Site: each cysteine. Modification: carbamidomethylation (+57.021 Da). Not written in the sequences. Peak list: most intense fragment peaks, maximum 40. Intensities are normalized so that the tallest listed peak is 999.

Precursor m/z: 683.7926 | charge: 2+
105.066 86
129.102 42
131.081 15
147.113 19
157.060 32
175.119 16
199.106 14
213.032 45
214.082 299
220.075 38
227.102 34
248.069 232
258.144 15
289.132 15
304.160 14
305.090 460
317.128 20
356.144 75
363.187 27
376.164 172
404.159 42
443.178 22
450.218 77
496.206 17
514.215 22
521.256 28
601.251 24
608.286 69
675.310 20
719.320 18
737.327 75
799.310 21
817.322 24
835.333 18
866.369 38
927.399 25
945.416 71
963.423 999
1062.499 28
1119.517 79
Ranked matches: {"SCGVPEESASSEK": "99%"}
PTMs: only the fixed ones
Elemental formula: C53H87N15O25S
Bonds covered: 10 of 12
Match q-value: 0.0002
Fragment matches: 129.10 y1-H2O, 147.11 y1, 199.11 int(PE-CO), 220.08 a2, 227.10 int(PE), 248.07 b2, 258.14 y2-H2O, 305.09 b3, 317.13 int(CGV), 356.14 int(PEE), 363.19 y3, 376.16 a4, 404.16 b4, 443.18 int(PEES), 450.22 y4, 514.22 int(PEESA), 521.26 y5, 608.29 y6, 719.32 y7-H2O, 737.33 y7, 866.37 y8, 945.42 y9-H2O, 963.42 y9, 1062.50 y10, 1119.52 y11

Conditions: Proteins were cut into peptides with trypsin. Mass spectrometer used: Orbitrap Fusion Lumos.